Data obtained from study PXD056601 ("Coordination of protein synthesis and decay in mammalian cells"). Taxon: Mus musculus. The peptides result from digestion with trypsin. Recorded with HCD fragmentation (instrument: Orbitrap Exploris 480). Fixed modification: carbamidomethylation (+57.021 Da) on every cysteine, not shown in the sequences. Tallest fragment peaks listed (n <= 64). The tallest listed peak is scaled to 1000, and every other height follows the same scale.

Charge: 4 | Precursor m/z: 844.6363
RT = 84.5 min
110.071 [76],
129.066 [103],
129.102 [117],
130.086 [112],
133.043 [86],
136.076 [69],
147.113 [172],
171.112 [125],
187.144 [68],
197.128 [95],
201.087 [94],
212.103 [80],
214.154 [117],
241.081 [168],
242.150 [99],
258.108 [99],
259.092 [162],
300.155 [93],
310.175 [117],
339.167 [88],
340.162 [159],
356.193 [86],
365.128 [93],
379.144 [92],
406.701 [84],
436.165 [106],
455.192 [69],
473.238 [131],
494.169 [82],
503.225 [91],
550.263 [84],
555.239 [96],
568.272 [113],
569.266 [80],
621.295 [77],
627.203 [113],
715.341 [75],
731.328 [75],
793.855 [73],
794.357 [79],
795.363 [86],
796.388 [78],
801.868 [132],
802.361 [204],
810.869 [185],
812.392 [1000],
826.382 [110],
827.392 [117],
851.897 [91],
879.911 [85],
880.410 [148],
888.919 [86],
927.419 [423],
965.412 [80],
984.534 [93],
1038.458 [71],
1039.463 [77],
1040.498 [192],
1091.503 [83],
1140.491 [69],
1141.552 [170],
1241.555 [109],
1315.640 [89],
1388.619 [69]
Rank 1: QLNQTASAPNHTADNGVGAEEETLDPNQYYK (90%)
Chemical formula: C142H215N41O55
Calculated monoisotopic mass: 3374.5287 Da
Intensity explained: 68%
Backbone bonds with an ion: 12 of 30
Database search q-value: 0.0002
Taxon: Mus musculus
Order taken from the database: Q1-L2, Q4-G16, V17-G18, A19-E22, N27-Q28
Fragment assignments: 147.113 y1, 310.175 y2, 473.238 y3, 715.341 y5, 812.392 y6, 406.701 y6^2+, 927.419 y7, 1040.498 y8, 1141.552 y9, 242.150 b2, 356.193 b3, 810.869 b16^2+, 888.919 b18^2+, 129.102 y1-18, 130.086 y1-17, 795.363 y6-17, 339.167 b3-17, 568.272 b5-17, 796.388 b8-18, 801.868 b16-18^2+, 802.361 b16-17^2+, 851.897 b17-17^2+, 879.911 b18-18^2+, 880.410 b18-17^2+, 214.154 a2, 129.066 int GA, 201.087 int AE, 212.103 int PN, 241.081 int EE-18, 258.108 int GAE, 259.092 int EE, 340.162 int PNQ, 455.192 int QYY, 503.225 int PNQY, 110.071 Imm-H, 136.076 Imm-Y